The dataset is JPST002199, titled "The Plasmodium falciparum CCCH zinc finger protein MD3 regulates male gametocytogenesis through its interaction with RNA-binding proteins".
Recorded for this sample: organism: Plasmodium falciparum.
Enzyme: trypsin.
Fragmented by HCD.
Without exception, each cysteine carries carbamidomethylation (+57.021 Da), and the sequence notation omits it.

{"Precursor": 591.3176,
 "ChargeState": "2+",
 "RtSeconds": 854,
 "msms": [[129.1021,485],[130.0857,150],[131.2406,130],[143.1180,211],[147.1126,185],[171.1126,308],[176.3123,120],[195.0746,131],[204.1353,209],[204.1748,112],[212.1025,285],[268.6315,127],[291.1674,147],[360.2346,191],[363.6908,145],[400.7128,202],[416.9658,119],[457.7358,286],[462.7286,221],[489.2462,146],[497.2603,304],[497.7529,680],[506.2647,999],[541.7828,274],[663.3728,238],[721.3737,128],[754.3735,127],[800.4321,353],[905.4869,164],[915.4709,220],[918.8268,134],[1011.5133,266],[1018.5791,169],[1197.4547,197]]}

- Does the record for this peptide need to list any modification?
  No, nothing to report.

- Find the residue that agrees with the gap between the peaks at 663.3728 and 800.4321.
  The gap is 137.0593, which matches histidine (H), residue mass 137.0589.

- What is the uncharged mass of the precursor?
  Mass (neutral) 1180.621 Da, computed as (m/z − 1.00728) × 2.

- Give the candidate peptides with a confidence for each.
    VAPNHTSLASGK (0.99)

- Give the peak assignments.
  y(1) +K = 147.1126; y(2) +G = 204.1353; y(3) +S = 291.1674; y(7) = 663.3728; y(8) +H = 800.4321; y(8) 2+ = 400.7128; y(9) 2+ +N = 457.7358; y(10) +P = 1011.5133; y(10) 2+ = 506.2647; y(11) 2+ +A = 541.7828; b(2) +VA = 171.1126; y(1)-H2O = 129.1021; y(1)-NH3 = 130.0857; y(10)-H2O 2+ = 497.2603; y(10)-NH3 2+ = 497.7529; a(2) = 143.1180; int. PN = 212.1025

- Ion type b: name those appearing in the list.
  b2.

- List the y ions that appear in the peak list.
  y1, y2, y3, y7, y8, y9, y10 and y11.

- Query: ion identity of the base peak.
  m/z 506.2647 represents y(10) 2+, namely the last 10 residues (PNHTSLASGK), charge 2+.